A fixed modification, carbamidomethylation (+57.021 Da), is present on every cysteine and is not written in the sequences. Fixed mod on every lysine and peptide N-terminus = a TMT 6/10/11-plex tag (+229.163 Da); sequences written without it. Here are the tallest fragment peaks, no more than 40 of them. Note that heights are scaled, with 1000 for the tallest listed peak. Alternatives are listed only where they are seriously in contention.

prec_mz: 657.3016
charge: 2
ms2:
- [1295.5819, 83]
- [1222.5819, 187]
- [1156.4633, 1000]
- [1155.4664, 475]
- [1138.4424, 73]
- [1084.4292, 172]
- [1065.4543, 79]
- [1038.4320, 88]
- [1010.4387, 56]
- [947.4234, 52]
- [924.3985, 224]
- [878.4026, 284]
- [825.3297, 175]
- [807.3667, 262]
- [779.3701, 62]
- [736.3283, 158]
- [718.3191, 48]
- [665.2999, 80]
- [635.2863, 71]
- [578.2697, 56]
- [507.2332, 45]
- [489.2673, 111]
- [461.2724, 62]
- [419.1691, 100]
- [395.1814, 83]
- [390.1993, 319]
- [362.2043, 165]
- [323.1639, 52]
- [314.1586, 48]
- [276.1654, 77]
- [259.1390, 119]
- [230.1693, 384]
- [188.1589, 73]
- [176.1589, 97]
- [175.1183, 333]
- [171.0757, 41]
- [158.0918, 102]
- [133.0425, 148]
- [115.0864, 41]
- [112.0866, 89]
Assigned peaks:
175.1183 y1
276.1654 y2
507.2332 y4
578.2697 y5
665.2999 y6
825.3297 y7
924.3985 y8
390.1993 b1
489.2673 b2
736.3283 b4
807.3667 b5
878.4026 b6
1038.4320 b7
158.0918 y1-NH3
259.1390 y2-NH3
419.1691 y3-NH3
718.3191 b4-H2O
362.2043 a1
461.2724 a2
779.3701 a5
1010.4387 a7
112.0866 imm R-NH3
133.0425 imm C(cam)
230.1693 tag ion
Best hit: CVCSAACTR
Probability correct: 99%
Elemental formula: C47[13C]4H89N16[15N]O17S3; Theoretical neutral mass: 1312.5889 Da; Bond coverage: 8 of 8; Protein match: Kazal-like domain-containing protein (NEMVEDRAFT_v1g107530, A7S7E2); Species: Nematostella vectensis

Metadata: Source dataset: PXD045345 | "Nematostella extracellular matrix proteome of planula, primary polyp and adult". Material from Nematostella vectensis was analysed. Recorded for this sample: material: decellularized mesoglea (extracellular matrix). The peptides come from proteins digested with trypsin. Data acquired on Q Exactive.